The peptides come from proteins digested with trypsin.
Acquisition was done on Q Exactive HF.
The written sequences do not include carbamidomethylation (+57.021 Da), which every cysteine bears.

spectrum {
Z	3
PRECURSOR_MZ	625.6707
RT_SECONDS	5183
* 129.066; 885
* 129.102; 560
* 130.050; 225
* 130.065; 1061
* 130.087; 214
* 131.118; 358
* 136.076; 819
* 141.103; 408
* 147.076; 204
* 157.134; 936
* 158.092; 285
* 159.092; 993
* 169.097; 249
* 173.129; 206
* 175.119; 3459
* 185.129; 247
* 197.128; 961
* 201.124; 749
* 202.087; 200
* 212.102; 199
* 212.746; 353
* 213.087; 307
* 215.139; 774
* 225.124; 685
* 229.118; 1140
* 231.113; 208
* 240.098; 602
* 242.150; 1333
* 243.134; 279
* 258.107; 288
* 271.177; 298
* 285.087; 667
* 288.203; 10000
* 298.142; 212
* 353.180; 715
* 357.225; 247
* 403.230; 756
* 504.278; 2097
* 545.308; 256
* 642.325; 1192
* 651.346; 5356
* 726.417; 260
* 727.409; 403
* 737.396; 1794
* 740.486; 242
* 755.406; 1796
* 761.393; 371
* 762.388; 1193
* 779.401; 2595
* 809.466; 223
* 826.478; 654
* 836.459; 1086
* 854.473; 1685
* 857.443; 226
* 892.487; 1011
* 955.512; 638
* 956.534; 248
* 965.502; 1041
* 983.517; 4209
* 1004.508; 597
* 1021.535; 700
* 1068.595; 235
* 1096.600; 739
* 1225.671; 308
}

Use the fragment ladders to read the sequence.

Precursor m/z 625.6707, charge 3+, neutral mass 1873.990 Da.

y series, read from the C-terminus, beginning at water plus a proton (19.018):
y1 175.119: +156.101 = R
y2 288.203: +113.084 = L/I
y3 403.230: +115.027 = D
y4 504.278: +101.048 = T
y5 651.346: +147.068 = F
y6 779.401: +128.055 = Q
y7 892.487: +113.086 = L/I
y8 1021.535: +129.048 = E
MH+ minus the last y ion: 853.46 = a stretch that the mass alone does not identify

Here is the b series, read from the N-terminus and starting from a proton (1.007):
b2 258.107: +257.100 = possibly A + W, or C(+57.02) + P, or E + Q
b 642.325: +384.218 = a stretch that the mass alone does not identify
b 755.406: +113.081 = L/I
b 854.473: +99.067 = V
b 983.517: +129.044 = E
b 1096.600: +113.083 = L/I

The steps fix [gap 257.100][gap 384.218]LVELQFTDLR, where a mass stands for residues that they leave open. I and L are not distinguished.

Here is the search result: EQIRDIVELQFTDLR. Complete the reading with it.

- EQ: calculated 257.101, observed 257.100
- IRD: calculated 384.212, observed 384.218
Its calculated mass is 1873.990 Da, and the precursor gives 1873.990.

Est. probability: 99%
Matched peaks:
y1-NH3	158.092
y1	175.119
internal-DI-CO	201.124
internal-EL-CO	215.139
internal-EL-H2O	225.124
internal-DI	229.118
b2-H2O	240.098
internal-QI	242.150
internal-EL	243.134
b2	258.107
y2-NH3	271.177
y2	288.203
b3-H2O	353.180
y3	403.230
y4	504.278
b5	642.325
y5	651.346
a6	727.409
b6-H2O	737.396
b6	755.406
y6-H2O	761.393
y6	779.401
a7	826.478
b7-H2O	836.459
b7	854.473
y7	892.487
b8-H2O	965.502
b8	983.517
y8-NH3	1004.508
y8	1021.535
b9	1096.600